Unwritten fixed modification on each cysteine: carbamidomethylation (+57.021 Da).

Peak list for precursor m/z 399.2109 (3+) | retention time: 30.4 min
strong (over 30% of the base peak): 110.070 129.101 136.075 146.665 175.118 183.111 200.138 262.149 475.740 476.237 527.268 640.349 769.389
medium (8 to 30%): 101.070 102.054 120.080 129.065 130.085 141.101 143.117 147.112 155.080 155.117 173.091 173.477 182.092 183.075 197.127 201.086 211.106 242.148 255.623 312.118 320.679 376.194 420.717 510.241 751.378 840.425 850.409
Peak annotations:
175.118 y1
262.149 y2
527.268 y4
640.349 y5
320.679 y5^2+
769.389 y6
840.425 y7
420.717 y7^2+
510.241 y4-NH3
255.623 y4-NH3^2+
751.378 y6-H2O
376.194 y6-H2O^2+
475.740 y8-H2O^2+
476.237 y8-NH3^2+
211.106 b2-NH3
200.138 a2
173.091 internal-AE-CO
183.075 internal-AE-H2O
201.086 internal-AE
242.148 internal-LQ
101.070 Q immonium
102.054 E immonium
110.070 H immonium
Assignment: NLQAELQHSR - 0.99
PTMs: none; Molecular formula: C49H82N18O17; Calculated monoisotopic mass: 1194.6105 Da; Explained intensity: 65%; Backbone bonds with an ion: 6 of 9; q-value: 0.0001; Source protein: Acyl-coenzyme A oxidase (H4Q32_011987, A0ABQ8MKT5); Precursor neutral mass: 1194.611 Da; Residues whose order the peaks leave open: N1-Q3, Q7-H8

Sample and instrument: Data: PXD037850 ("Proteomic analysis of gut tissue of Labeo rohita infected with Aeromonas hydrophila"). The sample analysed here came from Labeo rohita. SDS lysis, FASP trypsin digestion, C18 tip cleanup; 1 ug peptides on Easy-nLC 1200 with Orbitrap Fusion, 120 min gradient, DDA, label-free quantification. The sample: material: intestine tissue; treatment: vehicle (PBS injection); time: 48 hours post infection. Proteolytic enzyme: trypsin. Mass spectrometer Orbitrap Fusion, fragmentation HCD.